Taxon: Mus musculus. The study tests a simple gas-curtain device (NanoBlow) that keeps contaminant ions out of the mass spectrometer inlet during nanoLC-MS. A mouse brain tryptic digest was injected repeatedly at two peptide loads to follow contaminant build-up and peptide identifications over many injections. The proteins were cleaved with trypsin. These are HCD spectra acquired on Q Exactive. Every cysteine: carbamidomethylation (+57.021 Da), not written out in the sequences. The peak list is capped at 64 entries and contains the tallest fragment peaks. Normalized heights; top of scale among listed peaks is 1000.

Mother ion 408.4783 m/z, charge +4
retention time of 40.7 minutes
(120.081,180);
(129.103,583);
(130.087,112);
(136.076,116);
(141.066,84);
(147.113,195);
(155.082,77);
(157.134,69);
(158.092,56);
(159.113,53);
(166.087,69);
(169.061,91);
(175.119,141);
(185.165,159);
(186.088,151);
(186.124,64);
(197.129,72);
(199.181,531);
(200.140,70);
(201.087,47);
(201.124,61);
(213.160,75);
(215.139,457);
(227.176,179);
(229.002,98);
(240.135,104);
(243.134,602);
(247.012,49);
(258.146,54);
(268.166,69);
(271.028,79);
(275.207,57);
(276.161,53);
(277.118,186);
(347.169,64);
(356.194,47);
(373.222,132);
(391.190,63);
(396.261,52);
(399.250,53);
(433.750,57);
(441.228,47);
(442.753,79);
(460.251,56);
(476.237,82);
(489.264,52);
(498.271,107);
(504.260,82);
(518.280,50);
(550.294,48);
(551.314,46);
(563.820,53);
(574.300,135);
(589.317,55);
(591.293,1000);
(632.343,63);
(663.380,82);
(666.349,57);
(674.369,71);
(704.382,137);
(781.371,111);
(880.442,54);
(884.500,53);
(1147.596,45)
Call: ANVAKPGLVDDFEKK
Confidence: 99%
Modified residues: none; Formula: C73H119N19O23; Monoisotopic mass: 1629.8726 Da; Bond coverage: 9 of 14; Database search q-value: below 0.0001; Source protein: ATP synthase peripheral stalk subunit d, mitochondrial (Atp5pd, Q9DCX2); Protein positions: 59-73; Organism: Mus musculus; Residues whose order the peaks leave open: A1-N2, V3-A4, P6-L8, F12-E13
What each peak is:
(120.081,180) = Imm-F;
(129.103,583) = y1-H2O;
(130.087,112) = y1-NH3;
(136.076,116) = unknown;
(141.066,84) = unknown;
(147.113,195) = y1;
(155.082,77) = unknown;
(157.134,69) = unknown;
(158.092,56) = a2;
(159.113,53) = unknown;
(166.087,69) = unknown;
(169.061,91) = b2-NH3;
(175.119,141) = unknown;
(185.165,159) = unknown;
(186.088,151) = b2;
(186.124,64) = unknown;
(197.129,72) = unknown;
(199.181,531) = unknown;
(200.140,70) = unknown;
(201.087,47) = unknown;
(201.124,61) = unknown;
(213.160,75) = unknown;
(215.139,457) = unknown;
(227.176,179) = unknown;
(229.002,98) = unknown;
(240.135,104) = unknown;
(243.134,602) = unknown;
(247.012,49) = unknown;
(258.146,54) = unknown;
(268.166,69) = unknown;
(271.028,79) = unknown;
(275.207,57) = y2;
(276.161,53) = y4^2;
(277.118,186) = unknown;
(347.169,64) = unknown;
(356.194,47) = b4;
(373.222,132) = unknown;
(391.190,63) = y6^2;
(396.261,52) = unknown;
(399.250,53) = unknown;
(433.750,57) = unknown;
(441.228,47) = unknown;
(442.753,79) = unknown;
(460.251,56) = unknown;
(476.237,82) = unknown;
(489.264,52) = unknown;
(498.271,107) = unknown;
(504.260,82) = unknown;
(518.280,50) = unknown;
(550.294,48) = unknown;
(551.314,46) = y4;
(563.820,53) = unknown;
(574.300,135) = y10^2;
(589.317,55) = unknown;
(591.293,1000) = unknown;
(632.343,63) = unknown;
(663.380,82) = unknown;
(666.349,57) = y5;
(674.369,71) = unknown;
(704.382,137) = unknown;
(781.371,111) = y6;
(880.442,54) = y7;
(884.500,53) = unknown;
(1147.596,45) = y10